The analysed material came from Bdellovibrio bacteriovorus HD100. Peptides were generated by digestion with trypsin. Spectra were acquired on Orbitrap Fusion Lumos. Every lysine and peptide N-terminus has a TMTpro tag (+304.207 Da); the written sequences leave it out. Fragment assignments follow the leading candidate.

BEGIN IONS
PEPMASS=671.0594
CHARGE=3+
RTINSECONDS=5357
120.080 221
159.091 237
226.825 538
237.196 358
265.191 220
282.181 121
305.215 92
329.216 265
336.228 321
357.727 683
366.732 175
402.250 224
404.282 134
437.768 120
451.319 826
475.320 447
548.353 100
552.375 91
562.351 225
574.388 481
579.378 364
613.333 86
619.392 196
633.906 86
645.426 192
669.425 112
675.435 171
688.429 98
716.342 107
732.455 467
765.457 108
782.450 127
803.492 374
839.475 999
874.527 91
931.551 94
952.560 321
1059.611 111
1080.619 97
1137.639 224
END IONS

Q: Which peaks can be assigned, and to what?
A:
548.353,y4
619.392,y5 +A
782.450,y6 +Y
839.475,y7 +G
952.560,y8 +I
1080.619,y9 +Q
1137.639,y10 +G
404.282,b1 +V
475.320,b2 +A
574.388,b3 +V
675.435,b4 +T
732.455,b5 +G
803.492,b6 +A
874.527,b7 +A
931.551,b8 +G
1059.611,b9 +Q
120.080,Imm-F
305.215,whole tag

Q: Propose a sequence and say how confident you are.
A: VAVTGAAGQIGYALLFR
Chance of being right: 99%
Competing matches: none

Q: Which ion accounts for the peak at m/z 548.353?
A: The ion observed at m/z 548.353 is y4. It represents the last 4 residues (LLFR), charge 1+.

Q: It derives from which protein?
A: Malate dehydrogenase (mdh, P61973), residues 7 to 23.